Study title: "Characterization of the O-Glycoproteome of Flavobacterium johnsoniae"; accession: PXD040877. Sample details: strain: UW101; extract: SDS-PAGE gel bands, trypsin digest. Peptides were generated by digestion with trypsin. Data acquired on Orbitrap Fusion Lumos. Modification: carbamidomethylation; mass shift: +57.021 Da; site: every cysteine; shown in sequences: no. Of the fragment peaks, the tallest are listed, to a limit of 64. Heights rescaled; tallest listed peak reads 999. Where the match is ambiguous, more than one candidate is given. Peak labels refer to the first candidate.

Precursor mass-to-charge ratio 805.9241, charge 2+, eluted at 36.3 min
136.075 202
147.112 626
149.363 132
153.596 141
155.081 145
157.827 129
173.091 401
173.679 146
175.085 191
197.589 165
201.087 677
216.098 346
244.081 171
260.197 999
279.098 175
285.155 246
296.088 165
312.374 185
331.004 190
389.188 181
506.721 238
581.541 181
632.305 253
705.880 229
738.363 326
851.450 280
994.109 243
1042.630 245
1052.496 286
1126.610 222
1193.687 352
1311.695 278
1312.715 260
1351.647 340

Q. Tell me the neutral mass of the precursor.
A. 1609.834 Da = 2 × (m/z − 1.00728).

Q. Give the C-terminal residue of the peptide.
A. That is lysine (K).

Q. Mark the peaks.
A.
147.112  y1 +K
260.197  y2 +I
738.363  y6
851.450  y7 +I
1126.610  y9 +FK
1311.695  y11 +GQ
705.880  y12++ +V
201.087  b2 +AE
632.305  b6
1351.647  b12
173.091  a2
279.098  internal YD
285.155  internal VGQ
136.075  immonium Y

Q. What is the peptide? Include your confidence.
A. AEVGQFKIEAYDIK
How sure: near certain

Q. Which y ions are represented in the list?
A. y1, y2, y6, y7, y9, y11 and y12.

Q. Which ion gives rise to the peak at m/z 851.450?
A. The signal at m/z 851.450 corresponds to y7, namely the last 7 residues (IEAYDIK), charge 1+.